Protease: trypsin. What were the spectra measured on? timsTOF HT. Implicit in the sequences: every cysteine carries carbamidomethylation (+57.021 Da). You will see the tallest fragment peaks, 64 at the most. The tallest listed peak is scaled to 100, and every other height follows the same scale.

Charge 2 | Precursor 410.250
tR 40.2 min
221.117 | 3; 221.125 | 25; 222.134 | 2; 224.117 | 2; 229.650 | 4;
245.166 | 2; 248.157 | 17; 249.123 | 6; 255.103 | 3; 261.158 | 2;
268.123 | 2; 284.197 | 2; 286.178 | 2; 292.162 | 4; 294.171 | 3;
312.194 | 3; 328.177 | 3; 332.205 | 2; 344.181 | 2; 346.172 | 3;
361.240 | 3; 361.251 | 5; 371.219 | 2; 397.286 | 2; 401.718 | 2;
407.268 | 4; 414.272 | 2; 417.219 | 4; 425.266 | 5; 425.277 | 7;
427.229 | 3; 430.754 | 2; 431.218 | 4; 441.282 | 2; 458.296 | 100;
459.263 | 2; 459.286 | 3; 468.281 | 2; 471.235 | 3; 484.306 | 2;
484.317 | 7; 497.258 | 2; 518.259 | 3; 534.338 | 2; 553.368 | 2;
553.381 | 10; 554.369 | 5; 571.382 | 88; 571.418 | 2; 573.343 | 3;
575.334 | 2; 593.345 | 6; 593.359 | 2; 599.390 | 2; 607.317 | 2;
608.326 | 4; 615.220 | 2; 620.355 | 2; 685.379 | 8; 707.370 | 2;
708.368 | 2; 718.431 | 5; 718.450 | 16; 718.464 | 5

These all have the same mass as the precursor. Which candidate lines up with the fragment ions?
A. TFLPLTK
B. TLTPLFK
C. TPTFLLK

A, i.e. TFLPLTK.

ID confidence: 98%
Annotated peaks:
mz,ion
221.125,a2
229.650,y4(2+)
248.157,y2
249.123,b2
261.158,internal FL
312.194,internal PLT
361.240,y3
425.277,internal LPLT
458.296,y4
459.263,b4
553.368,y5-H2O
571.382,y5
718.450,y6